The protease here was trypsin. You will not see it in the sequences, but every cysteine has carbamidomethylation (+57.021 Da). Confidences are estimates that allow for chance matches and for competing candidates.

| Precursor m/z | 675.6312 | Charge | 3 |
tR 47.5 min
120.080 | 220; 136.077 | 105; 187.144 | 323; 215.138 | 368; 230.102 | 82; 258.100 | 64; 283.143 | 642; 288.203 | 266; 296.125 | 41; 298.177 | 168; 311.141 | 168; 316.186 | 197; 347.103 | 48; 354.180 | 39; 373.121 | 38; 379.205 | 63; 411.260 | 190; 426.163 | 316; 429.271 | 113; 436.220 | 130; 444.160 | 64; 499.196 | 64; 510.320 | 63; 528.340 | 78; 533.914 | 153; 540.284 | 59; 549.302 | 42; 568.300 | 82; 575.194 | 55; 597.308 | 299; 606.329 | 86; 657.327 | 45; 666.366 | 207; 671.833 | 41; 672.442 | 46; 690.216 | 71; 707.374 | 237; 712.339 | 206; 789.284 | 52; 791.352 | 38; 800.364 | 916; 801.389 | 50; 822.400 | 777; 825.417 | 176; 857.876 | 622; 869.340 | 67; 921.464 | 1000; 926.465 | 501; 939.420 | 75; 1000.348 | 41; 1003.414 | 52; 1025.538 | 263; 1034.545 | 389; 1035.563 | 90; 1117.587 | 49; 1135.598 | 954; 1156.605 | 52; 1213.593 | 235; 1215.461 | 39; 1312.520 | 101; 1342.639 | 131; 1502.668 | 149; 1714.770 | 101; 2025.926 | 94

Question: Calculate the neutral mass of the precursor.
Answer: 2023.872 Da, i.e. (m/z − 1.00728) × 3.

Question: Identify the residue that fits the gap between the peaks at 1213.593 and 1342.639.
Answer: Spacing 129.046 -> glutamate (E), residue mass 129.043.

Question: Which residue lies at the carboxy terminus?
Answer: R (arginine).

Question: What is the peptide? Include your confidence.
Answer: FYDPCEGMVTLDGHDIR 0.99

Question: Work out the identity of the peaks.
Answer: 288.203 is y2; 540.284 is y4; 597.308 is y5; 712.339 is y6; 825.417 is y7; 926.465 is y8; 1025.538 is y9; 1213.593 is y11; 1342.639 is y12; 671.833 is y12²⁺; 1502.668 is y13; 800.364 is y14²⁺; 533.914 is y14³⁺; 1714.770 is y15; 857.876 is y15²⁺; 939.420 is y16²⁺; 311.141 is b2; 426.163 is b3; 1000.348 is b8; 791.352 is y14-H2O²⁺; 283.143 is a2; 187.144 is int TL-CO; 215.138 is int TL; 347.103 is int CEG; 373.121 is int DPC; 444.160 is int PCEG; 575.194 is int PCEGM; 120.080 is imm F; 136.077 is imm Y